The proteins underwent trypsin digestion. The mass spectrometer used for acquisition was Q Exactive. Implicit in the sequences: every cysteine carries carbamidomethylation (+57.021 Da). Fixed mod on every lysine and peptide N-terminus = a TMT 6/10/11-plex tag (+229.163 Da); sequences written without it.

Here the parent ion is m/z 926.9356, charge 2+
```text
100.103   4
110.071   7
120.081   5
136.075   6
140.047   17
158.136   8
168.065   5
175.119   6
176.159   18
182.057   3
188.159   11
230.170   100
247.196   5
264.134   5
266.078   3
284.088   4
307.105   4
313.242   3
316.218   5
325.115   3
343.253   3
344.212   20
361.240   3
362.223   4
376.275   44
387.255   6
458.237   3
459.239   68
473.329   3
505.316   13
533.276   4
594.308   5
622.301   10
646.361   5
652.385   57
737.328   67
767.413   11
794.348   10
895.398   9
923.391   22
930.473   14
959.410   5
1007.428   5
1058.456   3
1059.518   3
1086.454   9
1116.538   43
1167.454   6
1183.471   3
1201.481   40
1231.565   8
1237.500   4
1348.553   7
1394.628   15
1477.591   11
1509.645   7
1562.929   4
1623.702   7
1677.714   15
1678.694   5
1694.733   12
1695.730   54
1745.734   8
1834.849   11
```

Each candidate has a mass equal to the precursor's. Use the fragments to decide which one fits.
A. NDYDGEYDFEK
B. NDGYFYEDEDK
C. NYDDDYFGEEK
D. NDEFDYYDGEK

Answer: A

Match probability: 0.99
Annotation:
  376.275 y1 +K
  505.316 y2 +E
  652.385 y3 +F
  767.413 y4 +D
  930.473 y5 +Y
  1059.518 y6 +E
  1116.538 y7 +G
  1231.565 y8 +D
  1394.628 y9 +Y
  1509.645 y10 +D
  344.212 b1 +N
  459.239 b2 +D
  622.301 b3 +Y
  737.328 b4 +D
  794.348 b5 +G
  923.391 b6 +E
  1086.454 b7 +Y
  1201.481 b8 +D
  1348.553 b9 +F
  1477.591 b10 +E
  1183.471 b8-H2O
  316.218 a1
  594.308 a3
  895.398 a6
  1058.456 a7
  120.081 imm(F)
  136.075 imm(Y)
  230.170 whole tag